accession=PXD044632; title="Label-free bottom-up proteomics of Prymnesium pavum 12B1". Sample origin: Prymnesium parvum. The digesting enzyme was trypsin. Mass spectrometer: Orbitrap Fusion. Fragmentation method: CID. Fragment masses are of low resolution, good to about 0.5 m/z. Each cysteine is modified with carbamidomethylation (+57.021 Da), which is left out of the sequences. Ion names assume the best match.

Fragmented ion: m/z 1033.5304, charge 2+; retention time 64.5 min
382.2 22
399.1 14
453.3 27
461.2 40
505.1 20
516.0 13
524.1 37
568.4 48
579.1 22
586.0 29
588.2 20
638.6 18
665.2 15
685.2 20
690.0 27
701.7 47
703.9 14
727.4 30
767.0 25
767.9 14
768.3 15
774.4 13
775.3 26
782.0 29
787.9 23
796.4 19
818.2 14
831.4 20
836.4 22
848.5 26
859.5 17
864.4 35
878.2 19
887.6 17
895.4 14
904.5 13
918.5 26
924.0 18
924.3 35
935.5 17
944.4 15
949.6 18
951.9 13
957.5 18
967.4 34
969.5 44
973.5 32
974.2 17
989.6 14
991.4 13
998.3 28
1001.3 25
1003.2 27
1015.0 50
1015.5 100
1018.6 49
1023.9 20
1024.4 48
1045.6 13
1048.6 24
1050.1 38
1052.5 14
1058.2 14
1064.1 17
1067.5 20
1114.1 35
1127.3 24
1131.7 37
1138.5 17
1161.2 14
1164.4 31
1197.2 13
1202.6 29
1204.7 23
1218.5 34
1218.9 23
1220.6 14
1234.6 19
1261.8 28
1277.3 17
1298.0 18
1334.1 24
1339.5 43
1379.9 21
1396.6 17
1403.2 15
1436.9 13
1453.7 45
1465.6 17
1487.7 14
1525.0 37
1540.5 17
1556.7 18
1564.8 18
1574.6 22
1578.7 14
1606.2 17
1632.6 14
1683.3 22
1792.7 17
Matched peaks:
- 848.5: y8
- 1018.6: y10
- 1131.7: y11
- 1202.6: y12
- 1339.5: y13
- 1396.6: y14
- 1453.7: y15
- 1525.0: y16
- 727.4: b10
- 864.4: b11
- 935.5: b12
- 1048.6: b13
- 1218.5: b15
- 1792.7: b21
- 831.4: y8-NH3
- 382.2: b5-H2O
- 453.3: b6-H2O
- 524.1: b7-H2O
- 1578.7: y17-NH3 or a19
- 1024.4: parent-H2O²⁺
Possible peptides:
  AASVAAAAGGHALAVTTEGGEVR, probability 99%
Modified residues: none | Bond coverage: 9 of 22 | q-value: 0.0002 | From protein: Mercuric reductase (AB1Y20_007102, A0AB34J2A8) | Species: Prymnesium parvum